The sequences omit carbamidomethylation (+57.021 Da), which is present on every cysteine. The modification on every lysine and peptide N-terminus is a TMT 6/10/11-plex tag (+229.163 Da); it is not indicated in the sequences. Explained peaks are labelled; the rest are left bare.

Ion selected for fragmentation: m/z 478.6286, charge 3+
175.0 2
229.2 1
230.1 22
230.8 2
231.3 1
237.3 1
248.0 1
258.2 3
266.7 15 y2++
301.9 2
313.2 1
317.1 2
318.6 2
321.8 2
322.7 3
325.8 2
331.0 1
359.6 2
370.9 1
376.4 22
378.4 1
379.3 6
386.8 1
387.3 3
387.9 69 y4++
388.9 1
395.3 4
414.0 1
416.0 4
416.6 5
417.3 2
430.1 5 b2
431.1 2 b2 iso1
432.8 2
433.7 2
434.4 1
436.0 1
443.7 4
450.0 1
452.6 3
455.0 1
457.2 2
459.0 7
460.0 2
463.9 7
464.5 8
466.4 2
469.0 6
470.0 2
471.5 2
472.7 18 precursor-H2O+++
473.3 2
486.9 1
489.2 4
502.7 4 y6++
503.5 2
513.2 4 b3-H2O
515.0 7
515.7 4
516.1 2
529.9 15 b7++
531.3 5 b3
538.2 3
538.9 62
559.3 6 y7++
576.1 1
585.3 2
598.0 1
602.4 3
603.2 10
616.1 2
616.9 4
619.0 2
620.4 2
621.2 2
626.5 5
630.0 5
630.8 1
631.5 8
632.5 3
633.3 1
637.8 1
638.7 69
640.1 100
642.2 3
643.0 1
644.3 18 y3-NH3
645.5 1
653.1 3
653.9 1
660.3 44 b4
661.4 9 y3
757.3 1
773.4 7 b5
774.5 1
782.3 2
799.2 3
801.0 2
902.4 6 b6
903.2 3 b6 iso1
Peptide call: SLTEIERK
Confidence in the match: 0.99
Next best: n/a
Share of listed intensity explained: 32% | Bond coverage: 7 of 7

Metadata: Sample species: Mus musculus. Proteins were proteolysed with trypsin. Spectra were acquired by CID fragmentation; the instrument was Orbitrap Eclipse. Fragment m/z values are accurate only to about 0.5.